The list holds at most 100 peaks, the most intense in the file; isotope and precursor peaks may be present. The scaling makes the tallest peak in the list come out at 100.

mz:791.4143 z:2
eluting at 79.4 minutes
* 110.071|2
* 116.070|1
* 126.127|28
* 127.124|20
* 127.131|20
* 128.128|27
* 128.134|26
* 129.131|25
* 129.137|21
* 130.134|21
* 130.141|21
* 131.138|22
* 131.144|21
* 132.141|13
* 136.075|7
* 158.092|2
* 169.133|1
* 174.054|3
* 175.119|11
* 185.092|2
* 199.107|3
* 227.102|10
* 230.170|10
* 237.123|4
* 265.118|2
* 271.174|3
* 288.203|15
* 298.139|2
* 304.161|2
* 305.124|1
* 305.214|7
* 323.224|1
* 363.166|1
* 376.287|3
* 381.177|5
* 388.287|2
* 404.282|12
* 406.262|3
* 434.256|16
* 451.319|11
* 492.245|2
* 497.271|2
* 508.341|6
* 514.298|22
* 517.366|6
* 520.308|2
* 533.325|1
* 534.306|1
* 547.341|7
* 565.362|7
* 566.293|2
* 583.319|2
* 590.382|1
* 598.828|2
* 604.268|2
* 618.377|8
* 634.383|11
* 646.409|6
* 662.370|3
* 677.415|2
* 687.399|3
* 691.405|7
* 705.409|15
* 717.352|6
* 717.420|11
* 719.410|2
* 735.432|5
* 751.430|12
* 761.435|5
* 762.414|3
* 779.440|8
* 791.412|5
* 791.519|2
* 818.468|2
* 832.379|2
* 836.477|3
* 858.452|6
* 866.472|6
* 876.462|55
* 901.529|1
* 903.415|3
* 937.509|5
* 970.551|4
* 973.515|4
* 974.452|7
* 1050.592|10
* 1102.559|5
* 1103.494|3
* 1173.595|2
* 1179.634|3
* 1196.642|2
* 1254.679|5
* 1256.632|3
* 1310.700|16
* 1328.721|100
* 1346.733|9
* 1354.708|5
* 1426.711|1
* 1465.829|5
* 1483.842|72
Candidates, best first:
#1 (+304.21)-ELASPVS(+79.97)PELR	99%
PTMs: a TMTpro tag on the N-terminus and phosphorylation on S7
Theoretical neutral mass: 1580.8136 Da
Precursor error: +0.3 ppm
Matched intensity: 46%
Bonds covered: 8 of 10
Protein: E3 ubiquitin-protein ligase UBR4 (Ubr4, A2AN08)
Residues: 175-185
Protein's organism: Mus musculus
Order not fixed by the main ion series: P5-V6, P8-E9
Matched peaks:
  175.119 y_1
  288.203 y_2
  514.298 y_4
  434.256 b_1
  547.341 b_2
  618.377 b_3
  705.409 b_4
  901.529 b_6
  158.092 y_1-NH3
  271.174 y_2-NH3
  497.271 y_4-NH3
  583.319 y_5-H3PO4
  779.440 y_7-H3PO4
  866.472 y_8-H3PO4
  937.509 y_9-H3PO4
  1050.592 y_10-H3PO4
  687.399 b_4-H2O
  970.551 b_7-H3PO4
  1196.642 b_9-H3PO4
  406.262 a_1
  590.382 a_3
  677.415 a_4
  791.412 precursor²⁺
  305.214 intact tag
  126.127 reporter ion
  127.124 reporter ion
  127.131 reporter ion
  128.128 reporter ion
  128.134 reporter ion
  129.131 reporter ion
  129.137 reporter ion
  130.134 reporter ion
  130.141 reporter ion
  131.138 reporter ion
  131.144 reporter ion
  132.141 reporter ion

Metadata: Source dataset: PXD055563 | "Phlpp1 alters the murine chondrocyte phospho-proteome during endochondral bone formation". The sample under study is from Mus musculus. Conditions of this sample: material: chondrocytes; extract: phosphopeptide enriched (Fe-NTA); fraction: 12. Cleavage enzyme: trypsin. Instrument for these spectra: Orbitrap Fusion Lumos.